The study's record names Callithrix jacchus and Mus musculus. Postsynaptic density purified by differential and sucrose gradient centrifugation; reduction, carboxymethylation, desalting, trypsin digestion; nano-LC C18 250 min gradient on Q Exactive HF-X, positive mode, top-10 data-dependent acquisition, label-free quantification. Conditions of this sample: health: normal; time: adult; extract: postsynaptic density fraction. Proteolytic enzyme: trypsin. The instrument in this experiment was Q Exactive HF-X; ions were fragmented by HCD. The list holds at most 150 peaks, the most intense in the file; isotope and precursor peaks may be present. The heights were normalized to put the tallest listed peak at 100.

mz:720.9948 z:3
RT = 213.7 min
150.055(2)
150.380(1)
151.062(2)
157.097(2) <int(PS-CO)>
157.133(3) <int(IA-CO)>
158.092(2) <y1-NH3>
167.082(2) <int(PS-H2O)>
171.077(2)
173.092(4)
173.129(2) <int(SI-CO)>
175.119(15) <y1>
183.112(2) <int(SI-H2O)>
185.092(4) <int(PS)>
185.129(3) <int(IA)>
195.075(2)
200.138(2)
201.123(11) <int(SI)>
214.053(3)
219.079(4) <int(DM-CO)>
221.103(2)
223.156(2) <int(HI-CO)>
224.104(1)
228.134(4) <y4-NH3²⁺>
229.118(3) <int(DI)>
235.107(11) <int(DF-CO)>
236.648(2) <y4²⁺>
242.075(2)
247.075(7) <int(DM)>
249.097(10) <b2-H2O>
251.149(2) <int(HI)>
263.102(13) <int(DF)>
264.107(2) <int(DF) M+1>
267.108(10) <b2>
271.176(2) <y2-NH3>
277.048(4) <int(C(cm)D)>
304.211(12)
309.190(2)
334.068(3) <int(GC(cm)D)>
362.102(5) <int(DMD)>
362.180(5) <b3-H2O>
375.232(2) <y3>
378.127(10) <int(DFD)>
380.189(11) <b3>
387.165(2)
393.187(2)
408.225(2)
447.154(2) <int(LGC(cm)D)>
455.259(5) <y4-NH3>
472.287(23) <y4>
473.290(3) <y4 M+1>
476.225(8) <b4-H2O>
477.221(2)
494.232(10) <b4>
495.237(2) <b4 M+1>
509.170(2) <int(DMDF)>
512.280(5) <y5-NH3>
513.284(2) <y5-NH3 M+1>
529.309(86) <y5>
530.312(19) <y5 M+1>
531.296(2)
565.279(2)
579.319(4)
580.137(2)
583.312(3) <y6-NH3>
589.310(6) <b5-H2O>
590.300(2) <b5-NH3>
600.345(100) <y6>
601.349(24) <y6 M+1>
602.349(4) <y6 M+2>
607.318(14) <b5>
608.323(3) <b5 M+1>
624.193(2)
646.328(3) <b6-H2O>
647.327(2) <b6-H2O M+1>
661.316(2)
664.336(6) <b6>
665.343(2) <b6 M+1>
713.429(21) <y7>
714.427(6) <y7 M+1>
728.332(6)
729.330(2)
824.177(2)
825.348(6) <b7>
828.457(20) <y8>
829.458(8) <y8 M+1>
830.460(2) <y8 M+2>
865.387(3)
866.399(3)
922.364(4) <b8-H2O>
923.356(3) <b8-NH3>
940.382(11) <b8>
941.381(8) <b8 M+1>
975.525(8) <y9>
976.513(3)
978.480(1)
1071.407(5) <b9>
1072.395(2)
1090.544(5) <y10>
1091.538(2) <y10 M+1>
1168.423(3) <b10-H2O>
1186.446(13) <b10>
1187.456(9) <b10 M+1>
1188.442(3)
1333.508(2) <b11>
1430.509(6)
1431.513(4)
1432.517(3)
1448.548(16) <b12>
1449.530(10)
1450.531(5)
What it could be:
1. EHINLGC(cm)DMDFDIAGPSIR	confident, 99%
PTMs: carboxymethylation on C7; Molecular formula: C91H141N25O32S2; Precursor mass error: +0.5 ppm; Matched intensity: 85%; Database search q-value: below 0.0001; Protein match: Non-selective voltage-gated ion channel VDAC1 (VDAC1, A0A8I3W4L6); Protein positions: 169-187; Species: Callithrix jacchus; Measured neutral mass: 2159.963 Da; Order taken from the database: E1-H2, S17-I18